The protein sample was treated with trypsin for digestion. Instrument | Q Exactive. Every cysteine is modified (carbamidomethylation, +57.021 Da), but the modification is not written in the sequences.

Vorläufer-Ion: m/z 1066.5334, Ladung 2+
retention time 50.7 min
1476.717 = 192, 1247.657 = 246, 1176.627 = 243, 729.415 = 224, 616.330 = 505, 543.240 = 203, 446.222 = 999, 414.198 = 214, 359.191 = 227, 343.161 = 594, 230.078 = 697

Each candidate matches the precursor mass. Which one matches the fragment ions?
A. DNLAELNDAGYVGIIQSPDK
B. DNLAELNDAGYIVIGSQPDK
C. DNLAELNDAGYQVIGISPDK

Best fit: C
Ion matches (b and y): 9 for A, 8 for B and 11 for C.

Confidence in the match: high
Annotated peaks: 230.08 [b_2], 343.16 [b_3], 359.19 [y_3], 414.20 [b_4], 446.22 [y_4], 543.24 [b_5], 616.33 [y_6], 729.42 [y_7], 1176.63 [y_11], 1247.66 [y_12], 1476.72 [y_14]